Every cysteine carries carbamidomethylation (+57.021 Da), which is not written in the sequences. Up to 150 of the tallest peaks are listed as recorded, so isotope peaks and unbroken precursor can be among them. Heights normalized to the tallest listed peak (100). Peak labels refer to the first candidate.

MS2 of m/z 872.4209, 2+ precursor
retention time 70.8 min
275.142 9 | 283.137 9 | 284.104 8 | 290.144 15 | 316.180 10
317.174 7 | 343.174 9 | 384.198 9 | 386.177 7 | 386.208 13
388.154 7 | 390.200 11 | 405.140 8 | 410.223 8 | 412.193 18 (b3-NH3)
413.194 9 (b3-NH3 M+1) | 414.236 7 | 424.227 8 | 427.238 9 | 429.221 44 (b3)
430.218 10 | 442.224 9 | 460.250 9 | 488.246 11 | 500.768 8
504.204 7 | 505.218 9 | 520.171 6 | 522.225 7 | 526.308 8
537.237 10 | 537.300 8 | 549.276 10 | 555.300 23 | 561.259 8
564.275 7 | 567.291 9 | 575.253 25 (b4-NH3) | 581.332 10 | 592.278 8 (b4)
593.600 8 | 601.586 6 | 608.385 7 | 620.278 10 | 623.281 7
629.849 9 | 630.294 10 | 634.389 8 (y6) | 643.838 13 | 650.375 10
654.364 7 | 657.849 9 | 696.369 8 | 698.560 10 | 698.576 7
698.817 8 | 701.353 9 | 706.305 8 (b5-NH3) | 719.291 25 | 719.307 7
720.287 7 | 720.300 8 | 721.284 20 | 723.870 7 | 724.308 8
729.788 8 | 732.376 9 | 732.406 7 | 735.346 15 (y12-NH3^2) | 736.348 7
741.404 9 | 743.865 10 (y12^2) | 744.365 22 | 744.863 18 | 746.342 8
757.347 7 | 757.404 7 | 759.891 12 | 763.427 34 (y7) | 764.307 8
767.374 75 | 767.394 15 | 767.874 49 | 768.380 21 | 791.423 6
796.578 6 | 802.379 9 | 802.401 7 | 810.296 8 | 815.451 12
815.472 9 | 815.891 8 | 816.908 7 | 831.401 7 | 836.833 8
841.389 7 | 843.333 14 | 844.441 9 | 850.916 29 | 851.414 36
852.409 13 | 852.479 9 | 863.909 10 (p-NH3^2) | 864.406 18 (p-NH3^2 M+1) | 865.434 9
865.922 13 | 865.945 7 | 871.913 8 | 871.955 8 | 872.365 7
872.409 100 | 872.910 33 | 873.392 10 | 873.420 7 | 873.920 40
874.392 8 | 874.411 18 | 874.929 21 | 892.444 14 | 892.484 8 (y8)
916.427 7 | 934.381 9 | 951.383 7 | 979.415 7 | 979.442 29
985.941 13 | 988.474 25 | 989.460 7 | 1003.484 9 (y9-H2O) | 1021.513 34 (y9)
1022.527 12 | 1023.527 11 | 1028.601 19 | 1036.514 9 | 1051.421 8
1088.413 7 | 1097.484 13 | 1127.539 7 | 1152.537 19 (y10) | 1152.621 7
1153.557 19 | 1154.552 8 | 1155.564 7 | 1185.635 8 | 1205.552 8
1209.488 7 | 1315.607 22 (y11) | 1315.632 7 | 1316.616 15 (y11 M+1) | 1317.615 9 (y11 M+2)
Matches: {"AWK(carb)YMEEEILGFGK": "40%", "other": "60%"}

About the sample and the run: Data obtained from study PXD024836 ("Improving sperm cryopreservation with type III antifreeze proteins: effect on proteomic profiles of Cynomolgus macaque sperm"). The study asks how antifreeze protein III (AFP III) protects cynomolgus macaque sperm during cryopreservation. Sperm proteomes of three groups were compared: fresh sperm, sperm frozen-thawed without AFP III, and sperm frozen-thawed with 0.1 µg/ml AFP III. The sample: organism: Macaca fascicularis; material: sperm. The digesting enzyme was trypsin. For these measurements the instrument was timsTOF Pro.